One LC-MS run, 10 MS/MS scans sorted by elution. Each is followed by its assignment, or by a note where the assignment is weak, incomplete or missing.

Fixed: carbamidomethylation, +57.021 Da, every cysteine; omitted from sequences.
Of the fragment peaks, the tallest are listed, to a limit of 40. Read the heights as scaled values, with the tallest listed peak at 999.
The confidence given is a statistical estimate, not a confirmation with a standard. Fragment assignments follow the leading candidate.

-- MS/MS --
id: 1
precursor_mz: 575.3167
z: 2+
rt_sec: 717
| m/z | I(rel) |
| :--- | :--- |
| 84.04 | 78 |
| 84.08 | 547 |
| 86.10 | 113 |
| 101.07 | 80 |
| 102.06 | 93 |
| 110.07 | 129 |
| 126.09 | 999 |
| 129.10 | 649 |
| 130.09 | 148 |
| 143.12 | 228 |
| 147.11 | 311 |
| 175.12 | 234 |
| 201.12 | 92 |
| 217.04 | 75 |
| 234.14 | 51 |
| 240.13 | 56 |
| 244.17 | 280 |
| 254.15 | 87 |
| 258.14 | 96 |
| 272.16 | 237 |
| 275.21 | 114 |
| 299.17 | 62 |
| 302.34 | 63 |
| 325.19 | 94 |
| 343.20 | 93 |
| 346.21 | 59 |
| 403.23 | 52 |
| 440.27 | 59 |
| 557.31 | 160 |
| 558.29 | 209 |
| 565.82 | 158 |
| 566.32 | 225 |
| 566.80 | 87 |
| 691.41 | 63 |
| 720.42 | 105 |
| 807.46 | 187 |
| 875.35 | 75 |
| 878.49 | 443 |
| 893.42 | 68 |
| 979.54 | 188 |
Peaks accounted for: {"147.11": "y1+", "346.21": "y3+", "893.42": "y8+", "129.10": "y1-H2O+", "130.09": "y1-NH3+", "258.14": "y2-NH3+", "566.32": "precursor-H2O++", "566.80": "precursor-NH3++", "84.04": "immonium E-H2O", "84.08": "immonium K-NH3", "101.07": "immonium Q", "102.06": "immonium E"}
Hits:
#1 KKEAEFAAQK - 0.70
Neutral mass: 1148.619 Da

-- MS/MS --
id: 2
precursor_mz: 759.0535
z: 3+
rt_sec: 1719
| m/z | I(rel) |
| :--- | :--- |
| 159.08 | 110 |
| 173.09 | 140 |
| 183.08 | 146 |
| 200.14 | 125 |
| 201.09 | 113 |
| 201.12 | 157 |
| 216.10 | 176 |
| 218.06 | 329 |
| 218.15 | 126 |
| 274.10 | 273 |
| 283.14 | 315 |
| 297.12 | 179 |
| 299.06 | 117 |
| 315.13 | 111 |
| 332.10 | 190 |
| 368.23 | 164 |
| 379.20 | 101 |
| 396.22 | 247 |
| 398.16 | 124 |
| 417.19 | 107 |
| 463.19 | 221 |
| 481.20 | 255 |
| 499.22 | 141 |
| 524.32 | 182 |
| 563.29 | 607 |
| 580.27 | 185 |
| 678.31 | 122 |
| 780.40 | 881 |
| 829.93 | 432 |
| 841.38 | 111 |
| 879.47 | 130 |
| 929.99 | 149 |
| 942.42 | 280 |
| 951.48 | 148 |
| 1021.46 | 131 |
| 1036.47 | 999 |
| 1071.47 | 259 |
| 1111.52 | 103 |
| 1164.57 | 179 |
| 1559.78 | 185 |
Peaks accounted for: none
Hits: unassigned
Neutral mass: 2274.139 Da

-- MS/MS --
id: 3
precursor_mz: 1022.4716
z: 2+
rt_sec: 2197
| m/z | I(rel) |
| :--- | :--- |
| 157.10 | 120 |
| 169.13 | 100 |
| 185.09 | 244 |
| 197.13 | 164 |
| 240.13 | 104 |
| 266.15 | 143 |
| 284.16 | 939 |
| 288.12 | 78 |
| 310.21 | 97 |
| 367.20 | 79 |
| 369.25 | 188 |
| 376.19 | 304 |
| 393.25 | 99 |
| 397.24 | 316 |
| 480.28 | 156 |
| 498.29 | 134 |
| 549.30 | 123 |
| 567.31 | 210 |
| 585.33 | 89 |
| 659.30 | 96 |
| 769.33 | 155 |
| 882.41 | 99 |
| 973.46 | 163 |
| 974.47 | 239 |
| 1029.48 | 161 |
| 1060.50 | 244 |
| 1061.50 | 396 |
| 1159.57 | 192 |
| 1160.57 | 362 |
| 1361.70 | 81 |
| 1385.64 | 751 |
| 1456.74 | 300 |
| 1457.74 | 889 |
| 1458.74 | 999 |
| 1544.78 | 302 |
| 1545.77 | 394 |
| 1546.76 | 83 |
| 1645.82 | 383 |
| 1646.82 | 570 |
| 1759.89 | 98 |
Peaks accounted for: {"769.33": "y6+", "882.41": "y7+", "1029.48": "y8+", "1385.64": "y11+", "659.30": "b7+", "240.13": "b3-H2O+"}
Hits:
#1 VSAESGQPCVFLSEENYK - 0.55
Neutral mass: 2042.929 Da
Looks chimeric with: SPVITSPTVVSPNSIADNSR (2+), giving b2+ 185.09, b3+ 284.16, y3+ 376.19, b4+ 397.24, b5+ 498.29, b6+ 585.33, y9+ 973.46, y10+ 1060.50, y11+ 1159.57, y14+ 1456.74

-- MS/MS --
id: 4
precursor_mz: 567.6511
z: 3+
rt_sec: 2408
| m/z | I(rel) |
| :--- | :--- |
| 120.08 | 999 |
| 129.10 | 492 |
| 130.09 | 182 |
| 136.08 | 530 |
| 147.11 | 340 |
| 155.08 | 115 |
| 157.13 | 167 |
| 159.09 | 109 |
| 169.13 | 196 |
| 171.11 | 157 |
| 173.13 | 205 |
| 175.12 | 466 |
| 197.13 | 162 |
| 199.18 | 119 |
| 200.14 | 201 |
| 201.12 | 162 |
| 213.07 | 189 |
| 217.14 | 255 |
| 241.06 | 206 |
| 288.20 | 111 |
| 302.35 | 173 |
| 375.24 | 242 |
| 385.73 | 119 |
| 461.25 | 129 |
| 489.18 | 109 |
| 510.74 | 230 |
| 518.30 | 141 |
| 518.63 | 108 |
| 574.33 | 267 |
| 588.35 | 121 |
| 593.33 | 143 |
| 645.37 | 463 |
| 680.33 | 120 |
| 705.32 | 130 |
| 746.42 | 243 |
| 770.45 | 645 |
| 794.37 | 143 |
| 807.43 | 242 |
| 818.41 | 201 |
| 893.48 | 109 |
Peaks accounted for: {"175.12": "y1+", "461.25": "y4+", "574.33": "y5+", "770.45": "y7+", "385.73": "y7++", "705.32": "b6+", "818.41": "b7+", "120.08": "immonium F"}
Hits:
#1 GFKDQEIIPVLSQAR - 0.90
Modified residues: none
Share of listed intensity explained: 31%
Bond coverage: 6 of 14
Neutral mass: 1699.931 Da

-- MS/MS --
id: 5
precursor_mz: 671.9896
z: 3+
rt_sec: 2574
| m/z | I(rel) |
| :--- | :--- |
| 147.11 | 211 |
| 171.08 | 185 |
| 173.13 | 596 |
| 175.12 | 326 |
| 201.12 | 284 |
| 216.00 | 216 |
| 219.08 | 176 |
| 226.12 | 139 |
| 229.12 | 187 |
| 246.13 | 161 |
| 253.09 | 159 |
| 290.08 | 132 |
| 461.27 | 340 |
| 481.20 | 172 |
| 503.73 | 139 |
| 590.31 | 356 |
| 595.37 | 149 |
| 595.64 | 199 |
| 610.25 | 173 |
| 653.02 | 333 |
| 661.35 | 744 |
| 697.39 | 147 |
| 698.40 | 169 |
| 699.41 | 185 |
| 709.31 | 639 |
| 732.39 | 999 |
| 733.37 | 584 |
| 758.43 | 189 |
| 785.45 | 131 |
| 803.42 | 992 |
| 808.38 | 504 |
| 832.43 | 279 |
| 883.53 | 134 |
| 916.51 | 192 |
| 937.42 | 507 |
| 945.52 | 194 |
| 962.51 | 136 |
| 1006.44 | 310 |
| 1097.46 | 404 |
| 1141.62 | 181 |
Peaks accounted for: none
Hits: unknown
Neutral mass: 2012.947 Da

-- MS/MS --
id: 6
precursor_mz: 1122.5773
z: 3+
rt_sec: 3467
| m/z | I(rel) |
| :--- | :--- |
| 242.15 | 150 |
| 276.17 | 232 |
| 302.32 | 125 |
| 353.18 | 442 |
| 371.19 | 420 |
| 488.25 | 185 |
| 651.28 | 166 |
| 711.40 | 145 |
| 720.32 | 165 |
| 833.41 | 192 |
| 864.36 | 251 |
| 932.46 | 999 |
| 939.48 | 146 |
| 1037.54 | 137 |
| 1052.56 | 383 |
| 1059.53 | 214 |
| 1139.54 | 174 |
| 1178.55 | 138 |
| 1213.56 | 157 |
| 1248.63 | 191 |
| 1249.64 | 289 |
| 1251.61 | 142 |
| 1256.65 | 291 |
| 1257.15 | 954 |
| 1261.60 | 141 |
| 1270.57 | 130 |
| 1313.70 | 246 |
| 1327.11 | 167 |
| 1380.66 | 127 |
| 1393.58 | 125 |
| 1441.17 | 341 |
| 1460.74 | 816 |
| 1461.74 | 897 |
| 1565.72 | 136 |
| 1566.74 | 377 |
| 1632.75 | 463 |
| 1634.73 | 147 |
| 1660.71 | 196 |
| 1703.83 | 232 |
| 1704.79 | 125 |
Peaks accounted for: none
Hits: none found
Neutral mass: 3364.710 Da

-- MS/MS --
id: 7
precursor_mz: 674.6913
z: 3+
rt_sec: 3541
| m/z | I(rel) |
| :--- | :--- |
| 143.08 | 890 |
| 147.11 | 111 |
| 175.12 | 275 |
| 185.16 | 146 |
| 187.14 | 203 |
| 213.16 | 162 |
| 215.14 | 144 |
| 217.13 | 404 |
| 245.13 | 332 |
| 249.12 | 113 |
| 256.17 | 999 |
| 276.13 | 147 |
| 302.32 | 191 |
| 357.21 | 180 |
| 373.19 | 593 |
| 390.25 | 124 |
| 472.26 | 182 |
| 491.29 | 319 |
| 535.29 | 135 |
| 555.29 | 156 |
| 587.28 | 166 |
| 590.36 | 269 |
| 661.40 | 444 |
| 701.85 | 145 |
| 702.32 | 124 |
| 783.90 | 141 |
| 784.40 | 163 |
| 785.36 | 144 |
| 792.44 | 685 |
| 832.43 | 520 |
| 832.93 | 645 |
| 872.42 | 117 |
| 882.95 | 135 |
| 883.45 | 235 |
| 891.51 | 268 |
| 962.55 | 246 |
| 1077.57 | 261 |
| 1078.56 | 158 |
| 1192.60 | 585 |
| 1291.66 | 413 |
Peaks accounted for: none
Hits: unknown
Neutral mass: 2021.052 Da

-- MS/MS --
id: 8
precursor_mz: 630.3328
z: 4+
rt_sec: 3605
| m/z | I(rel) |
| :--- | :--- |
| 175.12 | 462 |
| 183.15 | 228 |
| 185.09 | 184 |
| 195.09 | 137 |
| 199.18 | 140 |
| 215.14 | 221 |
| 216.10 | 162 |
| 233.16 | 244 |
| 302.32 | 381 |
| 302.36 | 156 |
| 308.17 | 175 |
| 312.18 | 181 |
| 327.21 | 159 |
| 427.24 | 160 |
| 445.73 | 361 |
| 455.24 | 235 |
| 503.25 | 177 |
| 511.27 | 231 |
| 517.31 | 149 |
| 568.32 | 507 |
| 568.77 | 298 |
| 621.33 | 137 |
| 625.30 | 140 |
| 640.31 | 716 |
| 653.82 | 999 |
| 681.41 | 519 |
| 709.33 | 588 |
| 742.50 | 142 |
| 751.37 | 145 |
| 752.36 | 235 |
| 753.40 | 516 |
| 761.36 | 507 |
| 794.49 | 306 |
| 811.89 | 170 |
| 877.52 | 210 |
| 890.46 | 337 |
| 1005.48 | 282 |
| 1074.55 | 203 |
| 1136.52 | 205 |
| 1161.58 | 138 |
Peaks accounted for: none
Hits: no confident match
Neutral mass: 2517.302 Da

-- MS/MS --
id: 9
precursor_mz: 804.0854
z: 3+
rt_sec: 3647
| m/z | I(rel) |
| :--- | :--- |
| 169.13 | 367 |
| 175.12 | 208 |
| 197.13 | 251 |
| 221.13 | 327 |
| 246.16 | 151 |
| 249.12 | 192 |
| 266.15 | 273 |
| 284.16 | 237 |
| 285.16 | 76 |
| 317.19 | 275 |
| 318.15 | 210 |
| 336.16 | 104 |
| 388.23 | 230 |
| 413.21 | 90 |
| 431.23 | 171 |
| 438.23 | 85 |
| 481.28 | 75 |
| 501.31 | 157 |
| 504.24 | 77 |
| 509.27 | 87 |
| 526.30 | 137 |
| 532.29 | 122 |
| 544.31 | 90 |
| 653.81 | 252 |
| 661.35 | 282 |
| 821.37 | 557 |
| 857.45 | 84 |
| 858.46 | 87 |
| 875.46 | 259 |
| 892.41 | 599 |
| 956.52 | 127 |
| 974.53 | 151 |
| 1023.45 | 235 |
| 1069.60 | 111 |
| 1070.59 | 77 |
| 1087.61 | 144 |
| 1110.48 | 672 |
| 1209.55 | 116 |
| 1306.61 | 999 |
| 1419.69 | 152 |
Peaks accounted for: none
Hits: none found
Neutral mass: 2409.234 Da

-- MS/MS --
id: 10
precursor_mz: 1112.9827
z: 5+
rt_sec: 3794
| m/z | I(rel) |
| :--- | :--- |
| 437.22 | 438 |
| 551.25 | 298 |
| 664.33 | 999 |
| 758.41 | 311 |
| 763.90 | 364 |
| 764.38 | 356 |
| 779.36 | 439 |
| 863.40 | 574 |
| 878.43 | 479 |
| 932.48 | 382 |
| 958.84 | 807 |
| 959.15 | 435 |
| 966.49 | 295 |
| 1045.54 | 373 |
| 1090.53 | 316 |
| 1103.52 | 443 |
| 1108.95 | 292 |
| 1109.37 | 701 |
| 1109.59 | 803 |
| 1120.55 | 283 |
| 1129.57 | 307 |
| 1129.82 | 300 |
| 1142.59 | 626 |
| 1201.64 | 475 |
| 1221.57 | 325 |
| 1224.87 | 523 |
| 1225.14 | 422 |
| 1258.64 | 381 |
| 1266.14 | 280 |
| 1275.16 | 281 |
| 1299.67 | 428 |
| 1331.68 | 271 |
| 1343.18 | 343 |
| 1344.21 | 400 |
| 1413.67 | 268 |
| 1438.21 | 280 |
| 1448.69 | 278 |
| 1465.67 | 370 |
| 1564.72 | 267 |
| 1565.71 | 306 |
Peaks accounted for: none
Hits: unknown
Neutral mass: 5559.877 Da

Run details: Sample organism: Giardia duodenalis assemblage B. The study tests how stable transfection with a plasmid expressing a foreign gene (E. coli glucuronidase A, GusA, with a puromycin resistance marker) changes the whole proteome of Giardia lamblia WBC6 trophozoites. Untransfected and GusA-transfected trophozoites were compared by label-free shotgun proteomics with three biological replicates each and three repeat injections. Proteins were proteolysed with trypsin. For these measurements the instrument was Q Exactive HF and fragmentation was done by HCD.